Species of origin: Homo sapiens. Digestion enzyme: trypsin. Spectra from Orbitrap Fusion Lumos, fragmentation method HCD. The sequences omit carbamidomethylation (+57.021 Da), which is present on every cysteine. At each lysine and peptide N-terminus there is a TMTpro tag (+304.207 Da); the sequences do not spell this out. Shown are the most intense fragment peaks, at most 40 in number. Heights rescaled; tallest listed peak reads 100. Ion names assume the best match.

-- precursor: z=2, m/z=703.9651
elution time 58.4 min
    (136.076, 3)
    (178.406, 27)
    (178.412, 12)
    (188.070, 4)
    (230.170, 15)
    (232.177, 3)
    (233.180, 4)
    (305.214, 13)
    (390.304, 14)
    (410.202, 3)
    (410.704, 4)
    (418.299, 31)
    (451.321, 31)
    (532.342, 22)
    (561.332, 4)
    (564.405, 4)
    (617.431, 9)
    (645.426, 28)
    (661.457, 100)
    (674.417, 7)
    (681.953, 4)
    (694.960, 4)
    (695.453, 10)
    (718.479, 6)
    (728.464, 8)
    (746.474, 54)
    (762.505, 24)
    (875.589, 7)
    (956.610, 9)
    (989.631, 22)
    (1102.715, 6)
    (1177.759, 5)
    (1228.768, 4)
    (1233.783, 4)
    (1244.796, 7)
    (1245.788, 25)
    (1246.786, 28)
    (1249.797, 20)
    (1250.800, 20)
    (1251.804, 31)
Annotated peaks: intact tag (305.214), a1 (390.304), b1 (418.299), y1 (451.321), b2 (532.342), y2 (564.405), a3 (617.431), b3 (645.426), y3 (661.457), precursor-18^2 (694.960), precursor-17^2 (695.453), a4 (718.479), b4-18 (728.464), b4 (746.474), y4 (762.505), y5 (875.589), b6 (956.610), y6 (989.631)
Sequences that fit:
1) INLTPLK (99%)
PTMs: only the fixed ones | Theoretical neutral mass: 1405.9154 Da | Share of listed intensity explained: 62% | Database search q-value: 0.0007 | Protein's organism: Homo sapiens | Observed mass: 1405.916 Da